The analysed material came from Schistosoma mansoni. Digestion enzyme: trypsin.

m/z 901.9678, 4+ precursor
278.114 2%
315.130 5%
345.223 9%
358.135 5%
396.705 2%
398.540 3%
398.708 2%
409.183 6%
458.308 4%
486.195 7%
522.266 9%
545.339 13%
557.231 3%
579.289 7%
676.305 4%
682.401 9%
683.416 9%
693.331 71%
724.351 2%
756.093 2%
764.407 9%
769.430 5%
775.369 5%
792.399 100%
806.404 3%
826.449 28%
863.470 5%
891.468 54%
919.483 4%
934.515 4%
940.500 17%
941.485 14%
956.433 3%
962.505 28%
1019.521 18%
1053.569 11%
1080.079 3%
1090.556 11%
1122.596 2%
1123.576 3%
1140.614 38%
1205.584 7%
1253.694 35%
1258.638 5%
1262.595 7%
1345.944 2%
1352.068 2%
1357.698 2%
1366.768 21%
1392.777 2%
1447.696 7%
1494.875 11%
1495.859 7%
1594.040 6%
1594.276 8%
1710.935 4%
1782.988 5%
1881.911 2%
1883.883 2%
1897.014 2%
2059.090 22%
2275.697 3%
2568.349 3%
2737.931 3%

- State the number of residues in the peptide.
  The peptide has 36 residues.

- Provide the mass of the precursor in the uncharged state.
  3603.842 Da, the result of (m/z minus 1.00728) times 4.

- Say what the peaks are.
  278.114 internal YN, 315.130 internal AGAD, 345.223 y3, 358.135 internal ADGN, 396.705 b8++, 409.183 b4, 458.308 y4, 522.266 b5, 545.339 y5, 579.289 b6, 676.305 b7-NH3, 682.401 y6, 693.331 b7, 724.351 b16++, 764.407 a8, 769.430 y7, 775.369 b8-NH3, 792.399 b8, 826.449 y8, 863.470 a9, 891.468 b9, 934.515 a10, 940.500 y9, 962.505 b10, 1019.521 b11, 1053.569 y10, 1090.556 b12, 1122.596 y11-H2O, 1123.576 y34+++, 1140.614 y11, 1205.584 b13, 1253.694 y12, 1357.698 y27++, 1366.768 y13, 1447.696 b16, 1494.875 y14, 1710.935 y16, 2059.090 y19

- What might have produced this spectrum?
  - HVGDLGNVVAGADGNAVYNATDKLISLNGSHSIIGR - 0.99

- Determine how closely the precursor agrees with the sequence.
  Calculated m/z 901.9671 implies an error of +0.8 ppm.

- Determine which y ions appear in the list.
  y3, y4, y5, y6, y7, y8, y9, y10, y11, y12, y13, y14, y16, y19, y27 and y34.

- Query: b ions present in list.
  b4, b5, b6, b7, b8, b9, b10, b11, b12, b13 and b16.